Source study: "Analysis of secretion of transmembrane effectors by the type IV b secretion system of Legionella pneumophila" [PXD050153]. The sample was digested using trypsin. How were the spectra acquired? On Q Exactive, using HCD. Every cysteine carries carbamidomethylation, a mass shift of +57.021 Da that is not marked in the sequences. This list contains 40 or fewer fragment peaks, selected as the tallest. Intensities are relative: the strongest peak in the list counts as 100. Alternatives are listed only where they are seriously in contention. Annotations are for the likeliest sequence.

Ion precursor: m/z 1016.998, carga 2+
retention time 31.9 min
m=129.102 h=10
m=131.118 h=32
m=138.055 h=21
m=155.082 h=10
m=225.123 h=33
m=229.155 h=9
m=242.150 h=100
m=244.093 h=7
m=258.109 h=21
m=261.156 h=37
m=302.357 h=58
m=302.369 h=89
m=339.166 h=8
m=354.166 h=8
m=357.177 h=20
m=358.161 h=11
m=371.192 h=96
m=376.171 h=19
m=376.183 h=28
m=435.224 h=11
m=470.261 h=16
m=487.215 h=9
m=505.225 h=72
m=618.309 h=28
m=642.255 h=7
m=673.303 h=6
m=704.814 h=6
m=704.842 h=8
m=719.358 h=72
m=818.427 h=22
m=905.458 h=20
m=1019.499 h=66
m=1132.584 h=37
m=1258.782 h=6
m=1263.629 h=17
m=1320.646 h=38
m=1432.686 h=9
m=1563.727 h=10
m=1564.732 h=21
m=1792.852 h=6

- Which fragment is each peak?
  b2 242.150; b3 371.192; y4 505.225; y6 719.358; y9 1019.499; y12 1320.646; y2 261.156; y10 1132.584; b2-NH3 225.123; y3 376.183; y5 618.309; y7 818.427; internal-QE 258.109; y8 905.458; internal-QEV 357.177; y11 1263.629; b4 470.261; internal-IED 358.161; y14 1563.727; y1-H2O 129.102; y4-H2O 487.215; b3-NH3 354.166; internal-QEV-H2O 339.166; internal-DQ 244.093

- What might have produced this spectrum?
  LQEVDQGMINSVTIEDNK [99%]

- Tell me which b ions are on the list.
  b2, b3 and b4.